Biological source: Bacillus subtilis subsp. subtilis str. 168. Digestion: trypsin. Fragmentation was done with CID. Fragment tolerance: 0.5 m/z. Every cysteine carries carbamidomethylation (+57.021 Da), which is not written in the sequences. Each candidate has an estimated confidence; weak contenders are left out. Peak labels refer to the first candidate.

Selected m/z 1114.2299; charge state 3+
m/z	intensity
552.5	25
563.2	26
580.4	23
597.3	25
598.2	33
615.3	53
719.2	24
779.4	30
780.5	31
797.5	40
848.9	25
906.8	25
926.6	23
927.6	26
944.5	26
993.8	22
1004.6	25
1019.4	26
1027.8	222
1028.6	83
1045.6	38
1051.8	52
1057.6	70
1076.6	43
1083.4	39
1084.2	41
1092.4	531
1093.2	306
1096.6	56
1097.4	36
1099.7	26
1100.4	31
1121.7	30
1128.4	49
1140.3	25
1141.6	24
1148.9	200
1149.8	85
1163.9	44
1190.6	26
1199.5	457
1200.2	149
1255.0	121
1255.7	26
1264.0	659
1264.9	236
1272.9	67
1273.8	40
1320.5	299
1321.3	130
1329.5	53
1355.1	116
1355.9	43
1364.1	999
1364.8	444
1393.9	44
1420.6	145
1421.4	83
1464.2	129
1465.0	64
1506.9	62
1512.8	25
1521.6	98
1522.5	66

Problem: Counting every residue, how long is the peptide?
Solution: 29 amino acid residues.

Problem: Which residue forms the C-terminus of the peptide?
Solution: The residue is lysine (K).

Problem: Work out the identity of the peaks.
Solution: y9 = 1121.7, y14++ = 848.9, y17++ = 1027.8, y18++ = 1092.4, y19++ = 1148.9, y20++ = 1199.5, y21++ = 1264.0, y22++ = 1320.5, y23++ = 1364.1, y24++ = 1420.6, y25++ = 1464.2, y26++ = 1521.6, b6 = 615.3, b9 = 944.5, b10 = 1045.6, b6-H2O = 597.3, b8-H2O = 797.5, y21-H2O++ or y21-NH3++ = 1255.0, y23-H2O++ or y23-NH3++ = 1355.1

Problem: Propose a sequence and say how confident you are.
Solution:
1. GNQDSISLETIEPFLFLSIDQENGNYRIK (0.99)

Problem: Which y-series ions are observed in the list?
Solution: y9, y14, y17, y18, y19, y20, y21, y22, y23, y24, y25 and y26.

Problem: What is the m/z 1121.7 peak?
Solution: Assignment for m/z 1121.7: y9, i.e. the last 9 residues (QENGNYRIK), charge 1+.

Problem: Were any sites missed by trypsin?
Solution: Number missed: 1, directly after R27.

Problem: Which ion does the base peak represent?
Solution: Assignment for m/z 1364.1: y23++, i.e. the last 23 residues (SLETIEPFLFLSIDQENGNYRIK), charge 2+.